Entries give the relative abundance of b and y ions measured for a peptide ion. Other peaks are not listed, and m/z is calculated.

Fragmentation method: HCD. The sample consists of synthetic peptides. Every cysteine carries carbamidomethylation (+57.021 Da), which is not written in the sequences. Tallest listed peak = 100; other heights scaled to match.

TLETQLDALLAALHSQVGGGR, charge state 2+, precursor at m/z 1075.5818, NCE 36
215.1390 54 b2+
344.1816 33 b3+
573.3104 22 y6+
660.3423 24 y7+
797.4012 58 y8+
910.4854 43 y9+
981.5225 56 y10+
1052.5596 94 y11+
1165.6437 100 y12+
1278.7277 31 y13+
1349.7648 42 y14+
1464.7917 65 y15+
1577.8534 29 b15+
1577.8759 29 y16+

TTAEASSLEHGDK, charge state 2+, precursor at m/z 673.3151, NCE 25
147.1128 17 y1+
203.1026 34 b2+
319.1612 25 y3+
403.1823 20 b4+
456.2201 30 y4+
474.2195 13 b5+
536.7489 12 y10++
572.2675 100 y11++
585.2627 15 y5+
622.7913 31 y12++
785.3788 30 y7+
872.4108 83 y8+
943.4479 60 y9+
1027.4691 18 b10+
1072.4906 35 y10+
1143.5277 68 y11+

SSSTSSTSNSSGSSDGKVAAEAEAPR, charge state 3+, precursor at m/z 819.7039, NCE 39
175.0713 32 b2+
175.1190 22 y1+
272.1717 24 y2+
343.2088 43 y3+
543.2885 39 y5+
650.8282 8 y13++
672.3311 27 y6+
743.3682 49 y7+
766.3710 9 y16++
809.8870 14 y17++
814.4053 100 y8+
866.9084 10 y18++
913.4738 57 y9+
1098.5902 37 y11+
1213.6172 15 y12+
1300.6492 19 y13+
1387.6812 17 y14+
1531.7347 15 y16+